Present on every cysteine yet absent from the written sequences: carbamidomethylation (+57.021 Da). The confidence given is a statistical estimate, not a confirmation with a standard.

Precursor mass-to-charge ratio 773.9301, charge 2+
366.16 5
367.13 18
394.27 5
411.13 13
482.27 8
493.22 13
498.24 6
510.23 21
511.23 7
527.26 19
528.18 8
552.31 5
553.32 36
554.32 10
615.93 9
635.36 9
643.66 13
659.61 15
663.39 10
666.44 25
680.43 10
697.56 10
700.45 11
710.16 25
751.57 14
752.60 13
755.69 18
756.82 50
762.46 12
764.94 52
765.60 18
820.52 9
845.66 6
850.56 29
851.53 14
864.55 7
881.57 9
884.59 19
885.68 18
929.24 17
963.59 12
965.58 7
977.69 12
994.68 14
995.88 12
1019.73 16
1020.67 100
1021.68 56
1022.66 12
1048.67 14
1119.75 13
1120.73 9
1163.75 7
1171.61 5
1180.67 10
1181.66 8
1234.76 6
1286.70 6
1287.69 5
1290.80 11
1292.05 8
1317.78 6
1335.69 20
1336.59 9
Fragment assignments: 367.13 (y3 +SEK(+4.03)); 553.32 (y4 +W); 666.44 (y5 +L); 850.56 (y7 +AL); 963.59 (y8 +L); 1020.67 (y9 +G); 1119.75 (y10 +V); 1290.80 (y12 +GN); 710.16 (y13^2 +Q); 527.26 (b6); 697.56 (b8 +GL); 881.57 (b10 +AL); 994.68 (b11 +L); 1180.67 (b12 +W); 762.46 (y6-NH3); 411.13 (b5-NH3); 510.23 (b6-NH3); 680.43 (b8-NH3); 864.55 (b10-NH3); 977.69 (b11-NH3); 1163.75 (b12-NH3); 764.94 (parent-H2O^2); 511.23 (b6-NH3 13C); 528.18 (b6 13C); 554.32 (y4 13C); 851.53 (y7 13C); 1021.68 (y9 13C); 1120.73 (y10 13C); 1181.66 (b12 13C)
Peptide candidates:
1. AGQGNVGLALLWSEK(+4.03)	0.99
Modified residues: a SILAC label on K15 | Formula: C69H107[2H]4N19O21 | Calculated mass: 1545.8453 Da | Cleavages seen: 9 of 14 | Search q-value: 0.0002 | Neutral mass: 1545.846 Da | Residues whose order the peaks leave open: A1-G2, G4-N5, A9-L10, S13-K15

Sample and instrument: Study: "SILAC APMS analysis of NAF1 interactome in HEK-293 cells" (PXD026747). The specimen is from Homo sapiens. Conditions of this sample: strain: Flp-In T-REx 293; material: cells; time: 3 h induction. Proteolytic enzyme: trypsin. Instrument used: LTQ Orbitrap Elite. Fragments were measured at unit resolution, so match them within 0.5 m/z.